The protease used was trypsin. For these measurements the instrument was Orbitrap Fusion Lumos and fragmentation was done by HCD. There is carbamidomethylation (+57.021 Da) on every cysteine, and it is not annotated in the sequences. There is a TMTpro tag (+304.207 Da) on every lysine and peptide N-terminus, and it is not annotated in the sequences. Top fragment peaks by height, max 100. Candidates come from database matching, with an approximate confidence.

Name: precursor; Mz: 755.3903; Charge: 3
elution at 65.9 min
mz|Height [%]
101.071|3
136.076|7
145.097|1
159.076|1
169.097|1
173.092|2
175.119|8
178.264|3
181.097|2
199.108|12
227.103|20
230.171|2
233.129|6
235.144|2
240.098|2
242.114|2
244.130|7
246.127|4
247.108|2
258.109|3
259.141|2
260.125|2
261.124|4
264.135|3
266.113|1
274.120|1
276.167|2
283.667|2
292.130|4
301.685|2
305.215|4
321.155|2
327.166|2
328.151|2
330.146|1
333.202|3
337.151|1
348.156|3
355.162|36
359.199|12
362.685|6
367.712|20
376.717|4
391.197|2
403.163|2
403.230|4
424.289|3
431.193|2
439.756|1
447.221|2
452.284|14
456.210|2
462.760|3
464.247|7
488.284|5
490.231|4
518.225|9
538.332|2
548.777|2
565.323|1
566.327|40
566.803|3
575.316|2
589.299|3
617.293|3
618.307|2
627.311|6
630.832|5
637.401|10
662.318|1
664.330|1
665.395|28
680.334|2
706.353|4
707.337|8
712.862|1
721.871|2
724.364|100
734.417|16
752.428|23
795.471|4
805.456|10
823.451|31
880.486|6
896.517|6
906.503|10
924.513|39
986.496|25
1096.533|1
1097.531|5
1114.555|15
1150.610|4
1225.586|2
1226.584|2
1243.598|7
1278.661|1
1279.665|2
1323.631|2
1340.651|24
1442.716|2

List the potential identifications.
1. FNVSATPEQYVPYSTTR - confident, 99%

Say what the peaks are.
{"101.071": "Q immonium", "136.076": "Y immonium", "145.097": "int. AT-CO", "159.076": "int. SA", "173.092": "int. AT", "175.119": "y1", "181.097": "int. TP-H2O", "199.108": "int. TP", "227.103": "int. PE", "233.129": "int. PY-CO", "240.098": "int. EQ-H2O", "242.114": "int. SAT-H2O", "258.109": "int. EQ", "259.141": "y2-NH3", "260.125": "int. SAT", "261.124": "int. PY", "264.135": "int. QY-CO", "276.167": "y2", "292.130": "int. QY", "305.215": "intact tag", "328.151": "int. TPE", "330.146": "int. PYS-H2O", "337.151": "int. PEQ-H2O", "348.156": "int. PYS", "355.162": "int. PEQ", "362.685": "y6²⁺", "391.197": "int. QYV", "424.289": "a1", "447.221": "y4-NH3", "452.284": "b1", "456.210": "int. TPEQ", "464.247": "y4", "518.225": "int. PEQY", "538.332": "a2", "548.777": "y9-H2O²⁺", "566.327": "b2", "617.293": "int. PEQYV", "627.311": "y5", "637.401": "a3", "662.318": "y11-NH3²⁺", "665.395": "b3", "706.353": "y6-H2O", "707.337": "y6-NH3", "724.364": "y6", "734.417": "b4-H2O", "752.428": "b4", "805.456": "b5-H2O", "896.517": "a6", "906.503": "b6-H2O", "924.513": "b6", "986.496": "y8", "1097.531": "y9-NH3", "1114.555": "y9", "1150.610": "b8", "1225.586": "y10-H2O", "1226.584": "y10-H2O isotope", "1243.598": "y10", "1278.661": "b9", "1279.665": "b9 isotope", "1323.631": "y11-NH3", "1340.651": "y11"}

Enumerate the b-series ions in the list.
b1, b2, b3, b4, b6, b8 and b9.

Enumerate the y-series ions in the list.
y1, y2, y4, y5, y6, y8, y9, y10 and y11.

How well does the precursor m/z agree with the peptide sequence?
Calc. m/z 755.3888, error +2.0 ppm.

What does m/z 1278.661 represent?
It is b9 at m/z 1278.661: the first 9 residues (FNVSATPEQ), charge 1+.